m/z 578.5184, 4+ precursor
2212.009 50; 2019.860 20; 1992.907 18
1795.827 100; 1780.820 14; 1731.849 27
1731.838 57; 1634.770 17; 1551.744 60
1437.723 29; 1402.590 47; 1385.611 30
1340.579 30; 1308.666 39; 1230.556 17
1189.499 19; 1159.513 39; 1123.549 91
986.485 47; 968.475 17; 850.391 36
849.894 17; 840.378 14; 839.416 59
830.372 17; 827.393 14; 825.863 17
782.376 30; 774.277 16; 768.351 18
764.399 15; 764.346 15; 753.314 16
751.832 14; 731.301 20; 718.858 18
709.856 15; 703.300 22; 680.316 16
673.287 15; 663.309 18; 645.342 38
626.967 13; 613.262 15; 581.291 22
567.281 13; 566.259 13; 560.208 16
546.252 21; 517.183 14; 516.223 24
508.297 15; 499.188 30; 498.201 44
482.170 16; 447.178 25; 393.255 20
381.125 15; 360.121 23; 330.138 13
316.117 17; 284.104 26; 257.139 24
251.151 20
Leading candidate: WNNTPM[Oxidation]DEALHFGHHDVFK (very high)
Mass error: +7.3 ppm
Share of listed intensity explained: 49%
Protein: Glutaminase kidney isoform, mitochondrial (GLS, O94925)
Residues: 619-637
Species: Homo sapiens
Precursor neutral mass: 2310.044 Da
Order taken from the database: W1-T4, E8-L10, G13-H14, H15-D16, F18-K19
Assigned peaks:
284.104,b2-17
316.117,internal DEA
360.121,internal PM[Oxidation]D
393.255,y3
447.178,internal GHHD
498.201,b4-18
499.188,b4-17
516.223,b4
560.208,internal PM[Oxidation]DEA
613.262,b5
645.342,y5
673.287,b17^3+
709.856,y12-18^2+
718.858,y12^2+
839.416,y7
849.894,y14^2+
968.475,y8-18
986.485,y8
1123.549,y9
1551.744,y13
1634.770,y14-64
1731.838,y15-64
1795.827,y15
1992.907,y17-18

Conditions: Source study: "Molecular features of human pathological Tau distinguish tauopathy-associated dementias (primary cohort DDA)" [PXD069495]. This one is from Homo sapiens. Sample conditions: material: cerebral cortex; clinical group: chronic traumatic encephalopathy; extract: sarkosyl-insoluble fraction. Protein cleavage by trypsin. Spectrometer: timsTOF Pro.